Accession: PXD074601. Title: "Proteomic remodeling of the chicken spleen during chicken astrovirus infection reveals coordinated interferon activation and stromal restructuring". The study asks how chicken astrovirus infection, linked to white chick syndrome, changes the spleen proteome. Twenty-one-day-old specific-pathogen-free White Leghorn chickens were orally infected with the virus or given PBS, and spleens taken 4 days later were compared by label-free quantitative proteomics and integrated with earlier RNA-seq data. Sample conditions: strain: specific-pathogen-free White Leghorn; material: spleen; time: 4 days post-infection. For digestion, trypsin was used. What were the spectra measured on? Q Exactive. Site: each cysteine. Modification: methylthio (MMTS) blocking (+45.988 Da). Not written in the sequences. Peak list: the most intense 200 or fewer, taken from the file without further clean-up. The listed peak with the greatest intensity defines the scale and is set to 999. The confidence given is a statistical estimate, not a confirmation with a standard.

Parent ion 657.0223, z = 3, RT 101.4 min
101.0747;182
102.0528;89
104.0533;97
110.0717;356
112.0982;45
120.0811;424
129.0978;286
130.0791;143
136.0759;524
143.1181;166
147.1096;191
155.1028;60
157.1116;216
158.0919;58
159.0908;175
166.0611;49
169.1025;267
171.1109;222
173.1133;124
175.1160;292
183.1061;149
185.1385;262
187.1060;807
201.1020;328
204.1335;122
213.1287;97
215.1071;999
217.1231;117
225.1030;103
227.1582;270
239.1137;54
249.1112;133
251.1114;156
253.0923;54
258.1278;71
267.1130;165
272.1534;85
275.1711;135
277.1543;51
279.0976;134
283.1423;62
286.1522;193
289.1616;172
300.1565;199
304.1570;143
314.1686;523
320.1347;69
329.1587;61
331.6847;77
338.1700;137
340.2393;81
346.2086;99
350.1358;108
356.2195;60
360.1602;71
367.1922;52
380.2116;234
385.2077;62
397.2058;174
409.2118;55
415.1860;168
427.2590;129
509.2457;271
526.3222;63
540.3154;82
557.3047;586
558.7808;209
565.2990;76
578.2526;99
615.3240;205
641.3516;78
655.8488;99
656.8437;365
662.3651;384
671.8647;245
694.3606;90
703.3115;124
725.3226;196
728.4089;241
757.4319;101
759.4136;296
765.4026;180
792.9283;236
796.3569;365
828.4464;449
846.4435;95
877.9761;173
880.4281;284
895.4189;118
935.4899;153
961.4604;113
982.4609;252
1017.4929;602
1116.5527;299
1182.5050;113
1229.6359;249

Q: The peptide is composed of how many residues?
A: Its length is 19 residues.

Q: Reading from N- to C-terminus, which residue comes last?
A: Residue: lysine (K).

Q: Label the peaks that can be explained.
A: 204.13 (y(2)); 275.17 (y(3)); 346.21 (y(4)); 557.30 (y(6)); 694.36 (y(7)); 765.40 (y(8)); 880.43 (y(9)); 1017.49 (y(10)); 509.25 (y(10)^2+); 1116.55 (y(11)); 558.78 (y(11)^2+); 1229.64 (y(12)); 615.32 (y(12)^2+); 671.86 (y(13)^2+); 728.41 (y(14)^2+); 792.93 (y(15)^2+); 828.45 (y(16)^2+); 877.98 (y(17)^2+); 935.49 (y(18)^2+); 314.17 (b(3)); 385.21 (b(4)); 187.11 (a(2)); 283.14 (internal PNA); 300.16 (internal VAE); 356.22 (internal ELL); 110.07 (imm. H)

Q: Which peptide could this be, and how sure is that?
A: VDVAELLLVHDAHPNAAGK [99%]